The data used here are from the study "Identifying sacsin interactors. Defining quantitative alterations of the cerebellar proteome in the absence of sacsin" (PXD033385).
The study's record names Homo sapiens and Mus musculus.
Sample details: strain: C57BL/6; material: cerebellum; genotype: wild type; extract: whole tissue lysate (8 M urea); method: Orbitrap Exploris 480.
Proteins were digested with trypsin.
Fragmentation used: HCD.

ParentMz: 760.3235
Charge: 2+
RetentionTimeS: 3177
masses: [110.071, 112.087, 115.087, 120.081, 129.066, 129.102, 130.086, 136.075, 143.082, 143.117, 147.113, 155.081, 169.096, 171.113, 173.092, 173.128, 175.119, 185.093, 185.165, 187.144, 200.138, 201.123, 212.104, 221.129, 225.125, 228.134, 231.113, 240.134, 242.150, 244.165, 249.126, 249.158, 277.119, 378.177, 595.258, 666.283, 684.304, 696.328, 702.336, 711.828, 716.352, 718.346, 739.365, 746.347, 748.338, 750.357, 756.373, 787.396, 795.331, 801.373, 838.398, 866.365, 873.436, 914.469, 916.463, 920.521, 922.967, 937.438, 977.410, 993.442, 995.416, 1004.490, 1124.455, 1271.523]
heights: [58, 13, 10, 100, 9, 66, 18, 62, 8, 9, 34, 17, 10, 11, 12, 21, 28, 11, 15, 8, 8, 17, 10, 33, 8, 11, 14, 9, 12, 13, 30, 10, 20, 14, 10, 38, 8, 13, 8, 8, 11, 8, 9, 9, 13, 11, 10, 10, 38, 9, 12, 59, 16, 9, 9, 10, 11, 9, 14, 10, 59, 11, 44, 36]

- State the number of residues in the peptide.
  Number of residues: 13.

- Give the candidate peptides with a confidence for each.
  FTFEEAEAECTSR
Estimated confidence: 0.99

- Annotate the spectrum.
  120.081,imm. F
995.416,y9
866.365,y8
1124.455,y10
795.331,y7
666.283,y6
1271.523,y11
221.129,a2
249.126,b2
175.119,y1
277.119,internal FE
378.177,b3-H2O
231.113,b2-H2O
977.410,y9-H2O
112.087,imm. R-NH3
595.258,y5

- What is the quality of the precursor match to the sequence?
  By calculation the m/z is 760.3221, which means an error of +1.8 ppm.